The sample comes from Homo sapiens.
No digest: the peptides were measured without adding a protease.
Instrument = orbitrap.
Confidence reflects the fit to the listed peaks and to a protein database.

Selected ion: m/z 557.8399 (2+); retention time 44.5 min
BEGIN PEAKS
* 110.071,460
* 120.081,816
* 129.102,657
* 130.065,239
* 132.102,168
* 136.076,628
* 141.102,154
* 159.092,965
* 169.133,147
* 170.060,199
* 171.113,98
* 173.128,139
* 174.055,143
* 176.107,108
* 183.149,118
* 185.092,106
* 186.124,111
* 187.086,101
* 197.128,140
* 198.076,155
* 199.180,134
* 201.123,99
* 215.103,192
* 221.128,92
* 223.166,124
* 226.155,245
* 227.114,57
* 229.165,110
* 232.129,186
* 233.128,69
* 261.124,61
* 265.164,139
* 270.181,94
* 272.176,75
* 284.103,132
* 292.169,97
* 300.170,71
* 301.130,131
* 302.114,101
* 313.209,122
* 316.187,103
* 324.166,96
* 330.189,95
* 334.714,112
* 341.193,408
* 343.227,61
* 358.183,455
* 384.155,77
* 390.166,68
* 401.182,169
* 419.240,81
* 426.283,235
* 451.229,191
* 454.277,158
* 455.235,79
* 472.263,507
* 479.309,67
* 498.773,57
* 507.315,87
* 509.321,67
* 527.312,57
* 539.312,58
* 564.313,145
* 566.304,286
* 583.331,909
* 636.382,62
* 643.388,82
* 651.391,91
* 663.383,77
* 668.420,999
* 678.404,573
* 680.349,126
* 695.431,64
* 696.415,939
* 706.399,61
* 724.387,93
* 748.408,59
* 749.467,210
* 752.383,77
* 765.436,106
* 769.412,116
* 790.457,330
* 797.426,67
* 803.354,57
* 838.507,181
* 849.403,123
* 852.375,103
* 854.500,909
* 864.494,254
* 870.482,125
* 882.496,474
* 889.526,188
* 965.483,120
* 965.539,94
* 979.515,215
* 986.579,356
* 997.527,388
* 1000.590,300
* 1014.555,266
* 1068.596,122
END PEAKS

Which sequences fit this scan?
KPVFLQRNL
Estimated confidence: 99%

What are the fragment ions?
[(132.102, "y1"), (643.388, "y5"), (790.457, "y6"), (889.526, "y7"), (986.579, "y8"), (226.155, "b2"), (454.277, "b4-H2O"), (696.415, "b6-NH3"), (120.081, "F immonium")]

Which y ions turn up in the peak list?
y1, y5, y6, y7 and y8.

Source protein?
Paired amphipathic helix protein Sin3b (SIN3B, O75182), residues 1011 to 1019.

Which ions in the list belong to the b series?
b2.

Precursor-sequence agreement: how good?
Calculated m/z 557.8402 implies an error of -0.6 ppm.